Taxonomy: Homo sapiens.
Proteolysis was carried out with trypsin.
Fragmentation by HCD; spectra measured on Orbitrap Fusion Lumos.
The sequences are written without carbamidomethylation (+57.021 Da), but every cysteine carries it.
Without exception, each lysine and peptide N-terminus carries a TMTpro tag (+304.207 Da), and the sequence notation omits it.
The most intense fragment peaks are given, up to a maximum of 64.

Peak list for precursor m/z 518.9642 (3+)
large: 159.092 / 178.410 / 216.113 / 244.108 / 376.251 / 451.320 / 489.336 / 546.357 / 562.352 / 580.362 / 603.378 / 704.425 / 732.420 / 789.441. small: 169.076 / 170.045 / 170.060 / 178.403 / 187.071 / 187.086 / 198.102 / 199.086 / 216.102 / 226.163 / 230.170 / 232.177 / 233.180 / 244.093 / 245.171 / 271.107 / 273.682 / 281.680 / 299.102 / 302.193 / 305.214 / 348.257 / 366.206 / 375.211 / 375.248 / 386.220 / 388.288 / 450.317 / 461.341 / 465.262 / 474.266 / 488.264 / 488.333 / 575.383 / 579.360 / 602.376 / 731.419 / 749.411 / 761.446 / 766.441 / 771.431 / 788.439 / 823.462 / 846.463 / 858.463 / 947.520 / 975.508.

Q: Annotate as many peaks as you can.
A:
159.09 imm(W)
580.36 y(2)
789.44 b(6)
451.32 y(1)
732.42 b(5)
603.38 b(4)
376.25 b(1)
489.34 b(2)
562.35 y(2)-H2O
546.36 b(3)
216.11 int. GW-CO
704.43 a(5)
244.11 int. GW
305.21 whole tag
281.68 y(2)-H2O 2+
375.21 y(3)-NH3 2+
187.07 int. GE
244.09 int. GGE
348.26 a(1)
766.44 y(3)
771.43 b(6)-H2O
823.46 y(4)
461.34 a(2)
761.45 a(6)
575.38 a(4)
226.16 y(1) 2+
749.41 y(3)-NH3

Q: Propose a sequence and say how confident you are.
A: ALGGEGWEK (very strong, 99%)

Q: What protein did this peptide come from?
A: FAD synthase (FLAD1, Q8NFF5), residues 211 to 219.

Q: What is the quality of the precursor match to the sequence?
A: The error is +0.6 ppm relative to the theoretical m/z of 518.9639.

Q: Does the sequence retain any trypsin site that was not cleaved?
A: None were missed.